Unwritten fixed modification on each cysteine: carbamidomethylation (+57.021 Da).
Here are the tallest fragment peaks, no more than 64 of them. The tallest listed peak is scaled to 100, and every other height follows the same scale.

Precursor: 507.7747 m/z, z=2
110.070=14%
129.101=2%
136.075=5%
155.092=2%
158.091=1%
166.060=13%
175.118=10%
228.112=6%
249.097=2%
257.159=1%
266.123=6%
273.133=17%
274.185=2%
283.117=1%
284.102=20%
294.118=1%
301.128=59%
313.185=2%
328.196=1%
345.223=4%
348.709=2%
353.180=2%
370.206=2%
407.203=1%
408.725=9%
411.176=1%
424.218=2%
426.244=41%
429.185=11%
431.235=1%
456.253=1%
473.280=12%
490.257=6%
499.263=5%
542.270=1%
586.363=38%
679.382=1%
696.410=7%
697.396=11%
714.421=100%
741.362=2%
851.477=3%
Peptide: YHQLQAVR (0.99)
Modified residues: none | Calculated monoisotopic mass: 1013.5407 Da | Mass error: -5.7 ppm | Backbone bonds with an ion: 7 of 7 | Organism: Flavobacterium johnsoniae | Measured neutral mass: 1013.535 Da | Order taken from the database: none
Annotated peaks:
  110.070 imm(H)
  136.075 imm(Y)
  158.091 y1-NH3
  175.118 y1
  257.159 y2-NH3
  266.123 HQ internal
  273.133 a2
  274.185 y2
  283.117 b2-H2O
  301.128 b2
  313.185 LQA internal
  328.196 y3-NH3
  345.223 y3
  370.206 QLQ internal
  411.176 b3-H2O
  426.244 y7 2+
  429.185 b3
  456.253 y4-NH3
  473.280 y4
  499.263 prec-NH3 2+
  542.270 b4
  586.363 y5
  697.396 y6-NH3
  714.421 y6
  741.362 b6
  851.477 y7

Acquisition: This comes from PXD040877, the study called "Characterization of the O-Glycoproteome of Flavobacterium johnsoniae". The sample was obtained from Flavobacterium johnsoniae UW101. The digestion used trypsin. The instrument in this experiment was Orbitrap Fusion Lumos.